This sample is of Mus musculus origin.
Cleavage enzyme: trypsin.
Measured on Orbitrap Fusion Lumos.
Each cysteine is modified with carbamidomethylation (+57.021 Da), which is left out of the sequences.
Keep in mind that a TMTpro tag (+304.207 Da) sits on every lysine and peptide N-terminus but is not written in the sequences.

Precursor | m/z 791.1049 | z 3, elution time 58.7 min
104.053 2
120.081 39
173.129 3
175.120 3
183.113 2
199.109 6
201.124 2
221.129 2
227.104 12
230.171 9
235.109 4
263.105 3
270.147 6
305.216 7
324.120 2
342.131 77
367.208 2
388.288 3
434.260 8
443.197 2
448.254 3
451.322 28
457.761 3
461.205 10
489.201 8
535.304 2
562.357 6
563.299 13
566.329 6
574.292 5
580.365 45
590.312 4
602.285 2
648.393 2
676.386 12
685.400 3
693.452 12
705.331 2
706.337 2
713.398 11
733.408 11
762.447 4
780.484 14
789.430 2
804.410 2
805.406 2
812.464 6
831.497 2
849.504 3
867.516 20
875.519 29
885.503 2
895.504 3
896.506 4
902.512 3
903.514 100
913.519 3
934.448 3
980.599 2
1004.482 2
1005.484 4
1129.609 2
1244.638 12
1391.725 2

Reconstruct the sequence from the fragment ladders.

Converting the precursor at m/z 791.1049 (3+) to neutral mass gives 2370.293 Da.

y fragments, read from the C-terminus, starting with one water and one proton (19.018):
y1 451.322: +432.304 = K(+304.21)
y2 580.365: +129.043 = E
y3 693.452: +113.087 = L/I
y4 780.484: +87.032 = S
y5 867.516: +87.032 = S
y6 980.599: +113.083 = L/I
Step from the last y ion to MH+: 1390.70 = an unresolved gap

b ladder, read from the N-terminal end, beginning with a proton (1.007):
b1 434.260: +433.253 = E with the terminal +304.21
b2 563.299: +129.039 = E
b3 676.386: +113.087 = L/I
b4 733.408: +57.022 = G
b6 903.514: +170.106 = a gap, perhaps A + V, or G + L/I
b8 1129.609: +226.095 = a gap, perhaps E + P
b9 1244.638: +115.029 = D

b 1244.638 plus y 980.599 differs from the neutral mass plus two protons by 147.07 = F

Reading, N- to C-terminus: EELG[gap 170.106][gap 226.095]DFLSSLEK (unresolved stretches are given as masses). I and L are not distinguished.

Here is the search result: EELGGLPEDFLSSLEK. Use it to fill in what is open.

Gap 170.106 -> GL (170.106)
Gap 226.095 -> PE (226.095)
Total: 2370.282 Da calculated, 2370.293 Da from the precursor.

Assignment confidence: 0.99
Identified fragments: 903.514 -> b(6), 342.131 -> int PED, 580.365 -> y(2), 120.081 -> immonium F, 875.519 -> a(6), 451.322 -> y(1), 867.516 -> y(5), 780.484 -> y(4), 563.299 -> b(2), 227.104 -> int PE, 693.452 -> y(3), 1244.638 -> b(9), 676.386 -> b(3), 733.408 -> b(4), 489.201 -> int PEDF, 434.260 -> b(1), 305.216 -> cleaved tag, 199.109 -> int PE-CO, 562.357 -> y(2)-H2O, 235.109 -> int DF-CO, 849.504 -> y(5)-H2O, 263.105 -> int DF, 173.129 -> int LS-CO, 1129.609 -> b(8), 648.393 -> a(3), 602.285 -> int PEDFL, 183.113 -> int LS-H2O, 980.599 -> y(6), 201.124 -> int LS, 535.304 -> a(2), 885.503 -> b(6)-H2O, 324.120 -> int PED-H2O